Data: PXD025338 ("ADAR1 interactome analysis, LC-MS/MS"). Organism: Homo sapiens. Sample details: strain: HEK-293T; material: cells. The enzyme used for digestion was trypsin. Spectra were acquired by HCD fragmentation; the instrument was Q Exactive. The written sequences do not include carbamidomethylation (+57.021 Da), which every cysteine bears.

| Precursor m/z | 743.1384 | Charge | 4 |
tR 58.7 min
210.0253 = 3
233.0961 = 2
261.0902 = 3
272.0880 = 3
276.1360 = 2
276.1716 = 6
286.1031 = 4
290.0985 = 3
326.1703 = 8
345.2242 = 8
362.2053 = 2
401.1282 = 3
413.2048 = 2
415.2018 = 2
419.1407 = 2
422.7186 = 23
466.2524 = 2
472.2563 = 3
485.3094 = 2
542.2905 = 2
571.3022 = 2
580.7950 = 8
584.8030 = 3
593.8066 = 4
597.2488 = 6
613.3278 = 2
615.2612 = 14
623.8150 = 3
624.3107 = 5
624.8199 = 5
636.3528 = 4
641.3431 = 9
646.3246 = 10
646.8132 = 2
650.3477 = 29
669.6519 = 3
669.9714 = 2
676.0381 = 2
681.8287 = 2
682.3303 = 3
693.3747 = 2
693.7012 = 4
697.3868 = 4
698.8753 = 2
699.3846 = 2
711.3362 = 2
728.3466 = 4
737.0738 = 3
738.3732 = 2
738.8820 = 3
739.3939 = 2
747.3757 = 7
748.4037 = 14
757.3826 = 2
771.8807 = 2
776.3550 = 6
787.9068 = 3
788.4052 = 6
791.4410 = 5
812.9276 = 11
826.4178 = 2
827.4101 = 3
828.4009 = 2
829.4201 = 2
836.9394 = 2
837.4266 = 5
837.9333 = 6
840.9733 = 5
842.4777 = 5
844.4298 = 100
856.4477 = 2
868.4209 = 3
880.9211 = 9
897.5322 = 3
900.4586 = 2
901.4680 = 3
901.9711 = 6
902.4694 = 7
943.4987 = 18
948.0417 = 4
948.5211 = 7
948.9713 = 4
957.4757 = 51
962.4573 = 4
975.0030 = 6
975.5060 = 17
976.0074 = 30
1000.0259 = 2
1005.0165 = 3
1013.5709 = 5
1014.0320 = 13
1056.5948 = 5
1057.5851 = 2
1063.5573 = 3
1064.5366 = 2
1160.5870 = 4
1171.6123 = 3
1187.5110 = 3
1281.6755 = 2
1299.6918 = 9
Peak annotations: y3 345.2242 | y5 646.3246 | y6 747.3757 | y7 844.4298 | y7^2+ 422.7186 | y8 943.4987 | y8^2+ 472.2563 | y9 1056.5948 | y10 1171.6123 | y20^2+ 1064.5366 | b7 842.4777 | b11^2+ 593.8066 | b12 1299.6918 | b12^2+ 650.3477 | b13^2+ 698.8753 | b13^3+ 466.2524 | b14^2+ 748.4037 | b15^2+ 812.9276 | b15^3+ 542.2905 | b16^2+ 856.4477 | b16^3+ 571.3022 | b18^2+ 957.4757 | b20^2+ 1063.5573 | b23^3+ 837.4266 | y7-18 826.4178 | y7-17 827.4101 | b11-18^2+ 584.8030 | b12-18 1281.6755 | b12-18^2+ 641.3431 | b18-17^2+ 948.9713 | b19-18^2+ 1005.0165 | p-17^4+ 738.8820 | int(SSD-18) 272.0880 | int(SSD) 290.0985 | int(PVE) 326.1703 | int(PVES) 413.2048 | int(ESSD) 419.1407 | int(PVESSD) 615.2612
Candidate: LRTKVEN[Deamidated]GEGTIPVESSDIVPTWDGIR (probable, 90%)
PTMs: deamidation on N7; Calculated monoisotopic mass: 2968.5142 Da; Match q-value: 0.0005; Species: Homo sapiens